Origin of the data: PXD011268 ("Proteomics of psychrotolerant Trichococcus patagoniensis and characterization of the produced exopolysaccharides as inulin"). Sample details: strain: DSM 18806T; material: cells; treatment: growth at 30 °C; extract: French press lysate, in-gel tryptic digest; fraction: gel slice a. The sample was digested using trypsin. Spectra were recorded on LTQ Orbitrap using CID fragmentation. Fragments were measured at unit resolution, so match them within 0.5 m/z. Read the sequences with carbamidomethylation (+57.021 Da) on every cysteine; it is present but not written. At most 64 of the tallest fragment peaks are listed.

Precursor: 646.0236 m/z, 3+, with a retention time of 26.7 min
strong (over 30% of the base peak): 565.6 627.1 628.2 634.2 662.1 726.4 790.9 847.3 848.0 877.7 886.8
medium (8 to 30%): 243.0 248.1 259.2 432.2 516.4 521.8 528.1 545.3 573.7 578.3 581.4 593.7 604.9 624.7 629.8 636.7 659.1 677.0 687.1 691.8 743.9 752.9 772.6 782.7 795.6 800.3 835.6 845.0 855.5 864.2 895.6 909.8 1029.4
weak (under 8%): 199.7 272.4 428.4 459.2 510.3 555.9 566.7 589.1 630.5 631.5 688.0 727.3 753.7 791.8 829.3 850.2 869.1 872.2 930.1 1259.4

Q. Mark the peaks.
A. {"y2": 248.1, "y4": 432.2, "y5": 545.3, "y7": 772.6, "y9": 1029.4, "y10++": 593.7, "y11++": 662.1, "y12++": 726.4, "y13++": 790.9, "y14++": 847.3, "y14+++": 565.6, "b2": 243.0, "b12++": 752.9, "b14++": 845.0, "b15++": 895.6, "b9-H2O++": 573.7, "b10-H2O++": 630.5, "b12-H2O++": 743.9}

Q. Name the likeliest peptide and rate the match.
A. EIIEEHREQLNLIATK - 99%

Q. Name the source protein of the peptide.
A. ATP-dependent zinc metalloprotease FtsH (ftsH, A0A2T5IPB1), residues 598 to 613.

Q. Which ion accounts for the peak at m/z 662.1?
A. m/z 662.1 is labelled y11++, which refers to the last 11 residues (HREQLNLIATK), charge 2+.